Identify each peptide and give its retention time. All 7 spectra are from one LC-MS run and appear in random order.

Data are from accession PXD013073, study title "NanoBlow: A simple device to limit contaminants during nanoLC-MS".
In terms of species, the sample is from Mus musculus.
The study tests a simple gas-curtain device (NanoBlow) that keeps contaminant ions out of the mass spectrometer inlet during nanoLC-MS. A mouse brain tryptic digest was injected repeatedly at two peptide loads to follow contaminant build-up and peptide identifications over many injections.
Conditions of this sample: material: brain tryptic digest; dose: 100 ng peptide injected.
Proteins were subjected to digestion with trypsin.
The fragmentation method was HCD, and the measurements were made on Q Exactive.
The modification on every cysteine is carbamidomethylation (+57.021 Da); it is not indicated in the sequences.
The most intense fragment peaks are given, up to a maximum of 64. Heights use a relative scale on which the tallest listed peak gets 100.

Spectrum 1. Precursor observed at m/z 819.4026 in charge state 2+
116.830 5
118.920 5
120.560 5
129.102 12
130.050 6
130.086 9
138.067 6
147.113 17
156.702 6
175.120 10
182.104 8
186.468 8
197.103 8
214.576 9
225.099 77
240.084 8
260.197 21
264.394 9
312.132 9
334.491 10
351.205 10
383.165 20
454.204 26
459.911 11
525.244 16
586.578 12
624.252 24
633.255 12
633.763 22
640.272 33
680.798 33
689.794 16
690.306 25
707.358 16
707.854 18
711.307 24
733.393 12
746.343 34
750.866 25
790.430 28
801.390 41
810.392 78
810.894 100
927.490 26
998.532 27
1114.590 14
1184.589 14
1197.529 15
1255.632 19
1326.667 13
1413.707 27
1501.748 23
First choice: HSSAAADAHGEGSSLLK (confidence 99%)
Peak labels:
116.830 5 unassigned
118.920 5 unassigned
120.560 5 unassigned
129.102 12 y1-H2O
130.050 6 unassigned
130.086 9 y1-NH3
138.067 6 unassigned
147.113 17 y1
156.702 6 unassigned
175.120 10 unassigned
182.104 8 unassigned
186.468 8 unassigned
197.103 8 a2
214.576 9 unassigned
225.099 77 b2
240.084 8 unassigned
260.197 21 y2
264.394 9 unassigned
312.132 9 b3
334.491 10 unassigned
351.205 10 unassigned
383.165 20 b4
454.204 26 b5
459.911 11 unassigned
525.244 16 b6
586.578 12 unassigned
624.252 24 b14-H2O^2
633.255 12 b14^2
633.763 22 unassigned
640.272 33 b7
680.798 33 b15-H2O^2
689.794 16 b15^2
690.306 25 unassigned
707.358 16 y15^2
707.854 18 y15^2 M+1
711.307 24 b8
733.393 12 unassigned
746.343 34 b16^2
750.866 25 y16^2
790.430 28 y8
801.390 41 unassigned
810.392 78 parent-H2O^2
810.894 100 parent-NH3^2
927.490 26 y9
998.532 27 y10
1114.590 14 unassigned
1184.589 14 y12
1197.529 15 unassigned
1255.632 19 y13
1326.667 13 y14
1413.707 27 y15
1501.748 23 unassigned
Eluted at 23.4 min

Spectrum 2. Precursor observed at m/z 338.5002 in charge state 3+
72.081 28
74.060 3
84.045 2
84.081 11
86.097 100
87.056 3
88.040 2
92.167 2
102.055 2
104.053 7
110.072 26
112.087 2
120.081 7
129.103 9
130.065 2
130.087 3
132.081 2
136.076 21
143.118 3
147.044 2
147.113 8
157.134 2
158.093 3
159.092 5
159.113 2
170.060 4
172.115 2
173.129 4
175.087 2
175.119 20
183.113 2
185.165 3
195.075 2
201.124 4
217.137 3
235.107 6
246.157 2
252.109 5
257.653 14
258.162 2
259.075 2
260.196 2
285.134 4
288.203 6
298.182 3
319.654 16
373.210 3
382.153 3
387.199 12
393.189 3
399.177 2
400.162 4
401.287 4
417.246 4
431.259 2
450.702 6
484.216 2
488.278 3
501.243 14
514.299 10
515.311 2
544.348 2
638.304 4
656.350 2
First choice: IDFHNPDR (confidence 99%)
Peak labels:
72.081 28 unassigned
74.060 3 unassigned
84.045 2 unassigned
84.081 11 unassigned
86.097 100 Imm-L/I
87.056 3 Imm-N
88.040 2 Imm-D
92.167 2 unassigned
102.055 2 unassigned
104.053 7 unassigned
110.072 26 Imm-H
112.087 2 Imm-R-NH3
120.081 7 Imm-F
129.103 9 unassigned
130.065 2 unassigned
130.087 3 unassigned
132.081 2 unassigned
136.076 21 unassigned
143.118 3 unassigned
147.044 2 unassigned
147.113 8 unassigned
157.134 2 unassigned
158.093 3 y1-NH3
159.092 5 unassigned
159.113 2 unassigned
170.060 4 unassigned
172.115 2 unassigned
173.129 4 unassigned
175.087 2 unassigned
175.119 20 y1
183.113 2 unassigned
185.165 3 unassigned
195.075 2 unassigned
201.124 4 a2
217.137 3 unassigned
235.107 6 unassigned
246.157 2 unassigned
252.109 5 int. HN
257.653 14 unassigned
258.162 2 unassigned
259.075 2 unassigned
260.196 2 unassigned
285.134 4 int. FH
288.203 6 unassigned
298.182 3 unassigned
319.654 16 y5^2
373.210 3 unassigned
382.153 3 unassigned
387.199 12 y3
393.189 3 y6^2
399.177 2 int. FHN
400.162 4 int. DFH
401.287 4 unassigned
417.246 4 unassigned
431.259 2 unassigned
450.702 6 y7^2
484.216 2 y4-NH3
488.278 3 unassigned
501.243 14 y4
514.299 10 unassigned
515.311 2 unassigned
544.348 2 unassigned
638.304 4 y5
656.350 2 unassigned
Eluted at 26.7 min

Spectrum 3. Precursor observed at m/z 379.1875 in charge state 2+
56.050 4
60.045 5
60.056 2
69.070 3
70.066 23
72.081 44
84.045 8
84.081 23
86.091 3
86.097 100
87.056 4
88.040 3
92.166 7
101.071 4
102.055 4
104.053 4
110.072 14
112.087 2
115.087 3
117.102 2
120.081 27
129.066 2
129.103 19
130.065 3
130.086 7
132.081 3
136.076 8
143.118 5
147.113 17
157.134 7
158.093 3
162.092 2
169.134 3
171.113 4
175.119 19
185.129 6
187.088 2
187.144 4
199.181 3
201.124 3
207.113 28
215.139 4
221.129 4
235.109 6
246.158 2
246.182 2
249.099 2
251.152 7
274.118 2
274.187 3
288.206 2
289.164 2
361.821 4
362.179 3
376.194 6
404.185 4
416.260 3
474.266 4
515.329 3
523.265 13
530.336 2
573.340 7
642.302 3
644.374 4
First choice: SFFSGGR (confidence 95%)
Peak labels:
56.050 4 unassigned
60.045 5 a1
60.056 2 unassigned
69.070 3 unassigned
70.066 23 unassigned
72.081 44 unassigned
84.045 8 unassigned
84.081 23 unassigned
86.091 3 unassigned
86.097 100 unassigned
87.056 4 unassigned
88.040 3 unassigned
92.166 7 unassigned
101.071 4 unassigned
102.055 4 unassigned
104.053 4 unassigned
110.072 14 unassigned
112.087 2 Imm-R-NH3
115.087 3 unassigned
117.102 2 unassigned
120.081 27 Imm-F
129.066 2 unassigned
129.103 19 unassigned
130.065 3 unassigned
130.086 7 unassigned
132.081 3 unassigned
136.076 8 unassigned
143.118 5 unassigned
147.113 17 unassigned
157.134 7 unassigned
158.093 3 y1-NH3
162.092 2 unassigned
169.134 3 unassigned
171.113 4 unassigned
175.119 19 y1
185.129 6 unassigned
187.088 2 unassigned
187.144 4 unassigned
199.181 3 unassigned
201.124 3 unassigned
207.113 28 a2
215.139 4 unassigned
221.129 4 unassigned
235.109 6 b2
246.158 2 unassigned
246.182 2 unassigned
249.099 2 unassigned
251.152 7 unassigned
274.118 2 unassigned
274.187 3 unassigned
288.206 2 unassigned
289.164 2 y3
361.821 4 unassigned
362.179 3 unassigned
376.194 6 y4
404.185 4 unassigned
416.260 3 unassigned
474.266 4 unassigned
515.329 3 unassigned
523.265 13 y5
530.336 2 unassigned
573.340 7 unassigned
642.302 3 unassigned
644.374 4 unassigned
Eluted at 30.8 min

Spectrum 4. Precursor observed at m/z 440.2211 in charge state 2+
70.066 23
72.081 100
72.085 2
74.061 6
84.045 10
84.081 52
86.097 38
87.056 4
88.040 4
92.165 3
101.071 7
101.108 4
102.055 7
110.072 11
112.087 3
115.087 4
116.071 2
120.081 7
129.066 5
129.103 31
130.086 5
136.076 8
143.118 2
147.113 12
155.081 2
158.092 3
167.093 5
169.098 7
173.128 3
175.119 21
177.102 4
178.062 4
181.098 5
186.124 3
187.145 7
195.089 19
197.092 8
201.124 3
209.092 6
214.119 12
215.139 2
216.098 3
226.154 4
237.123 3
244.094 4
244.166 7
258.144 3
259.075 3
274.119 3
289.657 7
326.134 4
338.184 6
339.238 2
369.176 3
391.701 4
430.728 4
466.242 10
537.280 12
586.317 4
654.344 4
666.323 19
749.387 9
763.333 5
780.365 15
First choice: VNEAQYR (confidence 99%)
Peak labels:
70.066 23 unassigned
72.081 100 Imm-V
72.085 2 unassigned
74.061 6 unassigned
84.045 10 Imm-E-H2O
84.081 52 unassigned
86.097 38 unassigned
87.056 4 Imm-N
88.040 4 unassigned
92.165 3 unassigned
101.071 7 Imm-Q
101.108 4 unassigned
102.055 7 Imm-E
110.072 11 unassigned
112.087 3 Imm-R-NH3
115.087 4 unassigned
116.071 2 unassigned
120.081 7 unassigned
129.066 5 unassigned
129.103 31 unassigned
130.086 5 unassigned
136.076 8 Imm-Y
143.118 2 unassigned
147.113 12 unassigned
155.081 2 unassigned
158.092 3 y1-NH3
167.093 5 unassigned
169.098 7 unassigned
173.128 3 unassigned
175.119 21 y1
177.102 4 unassigned
178.062 4 unassigned
181.098 5 unassigned
186.124 3 a2
187.145 7 unassigned
195.089 19 unassigned
197.092 8 b2-NH3
201.124 3 unassigned
209.092 6 unassigned
214.119 12 b2
215.139 2 unassigned
216.098 3 unassigned
226.154 4 unassigned
237.123 3 unassigned
244.094 4 unassigned
244.166 7 unassigned
258.144 3 unassigned
259.075 3 unassigned
274.119 3 unassigned
289.657 7 unassigned
326.134 4 b3-NH3
338.184 6 y2
339.238 2 unassigned
369.176 3 unassigned
391.701 4 unassigned
430.728 4 unassigned
466.242 10 y3
537.280 12 y4
586.317 4 unassigned
654.344 4 unassigned
666.323 19 y5
749.387 9 unassigned
763.333 5 y6-NH3
780.365 15 y6
Eluted at 12.8 min

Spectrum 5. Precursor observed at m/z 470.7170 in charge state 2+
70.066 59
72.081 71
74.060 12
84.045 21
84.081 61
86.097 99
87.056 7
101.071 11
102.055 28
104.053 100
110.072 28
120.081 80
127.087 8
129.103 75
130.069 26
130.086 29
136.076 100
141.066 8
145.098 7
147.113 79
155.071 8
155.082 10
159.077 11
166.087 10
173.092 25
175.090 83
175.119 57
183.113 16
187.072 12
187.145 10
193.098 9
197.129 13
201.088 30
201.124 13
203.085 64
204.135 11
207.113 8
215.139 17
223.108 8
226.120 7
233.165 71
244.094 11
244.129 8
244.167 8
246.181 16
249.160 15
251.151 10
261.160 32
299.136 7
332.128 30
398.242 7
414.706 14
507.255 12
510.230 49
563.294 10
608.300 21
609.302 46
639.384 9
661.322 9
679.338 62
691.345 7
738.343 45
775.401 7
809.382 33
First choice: MAEVGYDR (confidence 99%)
Peak labels:
70.066 59 unassigned
72.081 71 Imm-V
74.060 12 unassigned
84.045 21 Imm-E-H2O
84.081 61 unassigned
86.097 99 unassigned
87.056 7 unassigned
101.071 11 unassigned
102.055 28 Imm-E
104.053 100 Imm-M
110.072 28 unassigned
120.081 80 unassigned
127.087 8 unassigned
129.103 75 unassigned
130.069 26 unassigned
130.086 29 unassigned
136.076 100 Imm-Y
141.066 8 unassigned
145.098 7 unassigned
147.113 79 unassigned
155.071 8 unassigned
155.082 10 unassigned
159.077 11 unassigned
166.087 10 unassigned
173.092 25 unassigned
175.090 83 a2
175.119 57 y1
183.113 16 unassigned
187.072 12 unassigned
187.145 10 unassigned
193.098 9 unassigned
197.129 13 unassigned
201.088 30 unassigned
201.124 13 unassigned
203.085 64 b2
204.135 11 unassigned
207.113 8 unassigned
215.139 17 unassigned
223.108 8 unassigned
226.120 7 unassigned
233.165 71 unassigned
244.094 11 unassigned
244.129 8 unassigned
244.167 8 unassigned
246.181 16 unassigned
249.160 15 unassigned
251.151 10 unassigned
261.160 32 unassigned
299.136 7 unassigned
332.128 30 b3
398.242 7 unassigned
414.706 14 unassigned
507.255 12 unassigned
510.230 49 y4
563.294 10 unassigned
608.300 21 unassigned
609.302 46 y5
639.384 9 unassigned
661.322 9 unassigned
679.338 62 unassigned
691.345 7 unassigned
738.343 45 y6
775.401 7 unassigned
809.382 33 y7
Eluted at 24.0 min

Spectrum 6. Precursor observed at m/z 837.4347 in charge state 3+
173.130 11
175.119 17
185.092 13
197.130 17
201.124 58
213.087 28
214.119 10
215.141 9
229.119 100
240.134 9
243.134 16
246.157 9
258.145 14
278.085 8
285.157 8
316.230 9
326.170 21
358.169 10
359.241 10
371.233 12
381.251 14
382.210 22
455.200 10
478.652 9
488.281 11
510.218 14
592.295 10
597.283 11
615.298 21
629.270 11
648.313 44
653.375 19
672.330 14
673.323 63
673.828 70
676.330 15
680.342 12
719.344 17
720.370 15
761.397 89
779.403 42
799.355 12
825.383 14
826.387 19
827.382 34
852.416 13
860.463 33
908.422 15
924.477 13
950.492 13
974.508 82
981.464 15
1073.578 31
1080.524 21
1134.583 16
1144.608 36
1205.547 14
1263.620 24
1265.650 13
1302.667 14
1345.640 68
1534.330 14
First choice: EKLEDPDPGVQSAAVNVICELAR (confidence 99%)
Peak labels:
173.130 11 unassigned
175.119 17 y1
185.092 13 unassigned
197.130 17 unassigned
201.124 58 unassigned
213.087 28 unassigned
214.119 10 unassigned
215.141 9 unassigned
229.119 100 unassigned
240.134 9 b2-H2O
243.134 16 unassigned
246.157 9 y2
258.145 14 b2
278.085 8 unassigned
285.157 8 int. GVQ
316.230 9 unassigned
326.170 21 unassigned
358.169 10 unassigned
359.241 10 y3
371.233 12 b3
381.251 14 unassigned
382.210 22 int. PGVQ
455.200 10 unassigned
478.652 9 unassigned
488.281 11 y4
510.218 14 unassigned
592.295 10 unassigned
597.283 11 b5-H2O
615.298 21 b5
629.270 11 unassigned
648.313 44 y5
653.375 19 unassigned
672.330 14 unassigned
673.323 63 unassigned
673.828 70 unassigned
676.330 15 unassigned
680.342 12 unassigned
719.344 17 b14^2
720.370 15 unassigned
761.397 89 y6
779.403 42 unassigned
799.355 12 unassigned
825.383 14 unassigned
826.387 19 unassigned
827.382 34 b7
852.416 13 unassigned
860.463 33 y7
908.422 15 unassigned
924.477 13 unassigned
950.492 13 unassigned
974.508 82 y8
981.464 15 b9
1073.578 31 y9
1080.524 21 b10
1134.583 16 unassigned
1144.608 36 y10
1205.547 14 unassigned
1263.620 24 unassigned
1265.650 13 unassigned
1302.667 14 y12
1345.640 68 unassigned
1534.330 14 unassigned
Eluted at 90.0 min

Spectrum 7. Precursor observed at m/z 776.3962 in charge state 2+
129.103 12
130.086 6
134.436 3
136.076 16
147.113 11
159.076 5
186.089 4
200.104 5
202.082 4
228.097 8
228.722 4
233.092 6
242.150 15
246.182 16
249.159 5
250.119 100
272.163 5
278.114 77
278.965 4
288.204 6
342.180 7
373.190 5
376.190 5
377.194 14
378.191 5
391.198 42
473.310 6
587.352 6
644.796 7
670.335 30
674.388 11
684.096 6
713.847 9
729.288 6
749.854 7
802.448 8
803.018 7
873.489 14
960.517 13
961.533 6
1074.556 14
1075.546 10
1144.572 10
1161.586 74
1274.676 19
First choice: NYISNSAQSNGAVVK (confidence 99%)
Peak labels:
129.103 12 y1-H2O
130.086 6 y1-NH3
134.436 3 unassigned
136.076 16 Imm-Y
147.113 11 y1
159.076 5 int. SA
186.089 4 unassigned
200.104 5 int. AQ
202.082 4 int. SN
228.097 8 unassigned
228.722 4 unassigned
233.092 6 unassigned
242.150 15 unassigned
246.182 16 y2
249.159 5 unassigned
250.119 100 a2
272.163 5 unassigned
278.114 77 b2
278.965 4 unassigned
288.204 6 unassigned
342.180 7 int. NGAV
373.190 5 b3-H2O
376.190 5 unassigned
377.194 14 unassigned
378.191 5 unassigned
391.198 42 b3
473.310 6 y5
587.352 6 y6
644.796 7 unassigned
670.335 30 unassigned
674.388 11 y7
684.096 6 unassigned
713.847 9 unassigned
729.288 6 unassigned
749.854 7 unassigned
802.448 8 y8
803.018 7 unassigned
873.489 14 y9
960.517 13 y10
961.533 6 unassigned
1074.556 14 y11
1075.546 10 unassigned
1144.572 10 y12-NH3
1161.586 74 y12
1274.676 19 y13
Eluted at 33.3 min